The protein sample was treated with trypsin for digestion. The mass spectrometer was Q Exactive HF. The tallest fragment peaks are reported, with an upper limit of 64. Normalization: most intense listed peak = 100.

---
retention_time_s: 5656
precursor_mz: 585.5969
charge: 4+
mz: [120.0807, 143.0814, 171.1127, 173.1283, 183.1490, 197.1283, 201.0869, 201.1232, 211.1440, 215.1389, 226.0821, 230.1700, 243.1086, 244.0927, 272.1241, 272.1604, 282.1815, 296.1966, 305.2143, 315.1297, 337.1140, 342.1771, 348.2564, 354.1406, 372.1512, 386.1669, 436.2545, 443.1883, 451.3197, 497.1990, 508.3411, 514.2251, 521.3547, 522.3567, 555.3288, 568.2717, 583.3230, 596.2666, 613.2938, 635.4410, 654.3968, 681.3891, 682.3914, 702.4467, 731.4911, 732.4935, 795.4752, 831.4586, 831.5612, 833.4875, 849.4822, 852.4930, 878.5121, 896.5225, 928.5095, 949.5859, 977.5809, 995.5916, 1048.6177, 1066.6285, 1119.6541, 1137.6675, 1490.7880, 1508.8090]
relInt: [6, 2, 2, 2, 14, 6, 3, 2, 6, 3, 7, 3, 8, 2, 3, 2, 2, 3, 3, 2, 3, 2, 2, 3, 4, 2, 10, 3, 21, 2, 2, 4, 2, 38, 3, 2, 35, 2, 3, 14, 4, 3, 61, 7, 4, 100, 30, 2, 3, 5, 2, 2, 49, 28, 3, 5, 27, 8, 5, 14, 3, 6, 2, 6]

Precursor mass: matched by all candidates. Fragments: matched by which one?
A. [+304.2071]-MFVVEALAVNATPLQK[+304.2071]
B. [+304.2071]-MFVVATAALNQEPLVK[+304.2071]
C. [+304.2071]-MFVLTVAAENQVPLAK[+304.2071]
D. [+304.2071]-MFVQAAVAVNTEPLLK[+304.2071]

C fits best. Per candidate, the matched b and y ions number 4 for A, 5 for B, 14 for C and 4 for D.

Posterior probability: 0.99
Ion assignments: 120.0807 -> Imm-F, 143.0814 -> int(AA), 171.1127 -> int(VA), 173.1283 -> int(TV-CO), 183.1490 -> int(PL-CO), 197.1283 -> int(VP), 201.0869 -> int(AE), 201.1232 -> int(TV), 211.1440 -> int(PL), 215.1389 -> int(LT), 226.0821 -> int(EN-H2O), 243.1086 -> int(NQ), 244.0927 -> int(EN), 272.1241 -> int(AAE), 272.1604 -> int(TVA), 282.1815 -> int(PLA), 305.2143 -> cleaved tag, 315.1297 -> int(AEN), 342.1771 -> int(NQV), 354.1406 -> int(ENQ-H2O), 372.1512 -> int(ENQ), 386.1669 -> int(AAEN), 436.2545 -> b1, 443.1883 -> int(AENQ), 451.3197 -> y1, 522.3567 -> y2, 555.3288 -> a2, 583.3230 -> b2, 635.4410 -> y3, 654.3968 -> a3, 682.3914 -> b3, 732.4935 -> y4, 795.4752 -> b4, 831.5612 -> y5, 878.5121 -> b5-H2O, 896.5225 -> b5, 977.5809 -> b6-H2O, 995.5916 -> b6, 1048.6177 -> b7-H2O, 1066.6285 -> b7, 1119.6541 -> b8-H2O, 1137.6675 -> b8, 1490.7880 -> b11-H2O, 1508.8090 -> b11